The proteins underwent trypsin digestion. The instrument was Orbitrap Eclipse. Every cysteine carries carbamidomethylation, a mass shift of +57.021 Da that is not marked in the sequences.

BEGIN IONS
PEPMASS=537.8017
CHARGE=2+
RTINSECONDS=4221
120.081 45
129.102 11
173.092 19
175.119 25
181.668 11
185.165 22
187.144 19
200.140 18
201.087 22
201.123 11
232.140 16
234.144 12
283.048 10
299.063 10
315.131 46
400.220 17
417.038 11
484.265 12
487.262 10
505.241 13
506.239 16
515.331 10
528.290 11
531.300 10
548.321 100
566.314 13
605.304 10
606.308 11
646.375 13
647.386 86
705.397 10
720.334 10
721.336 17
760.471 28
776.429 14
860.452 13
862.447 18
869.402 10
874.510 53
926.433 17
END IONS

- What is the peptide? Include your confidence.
  1. AENIVPLYR (0.99)

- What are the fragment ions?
  548.321 = y4, 647.386 = y5, 874.510 = y7, 315.131 = b3, 760.471 = y6, 175.119 = y1, 201.087 = b2, 173.092 = a2

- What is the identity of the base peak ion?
  The peak at m/z 548.321 is the ion y4, which here means the last 4 residues (PLYR), charge 1+.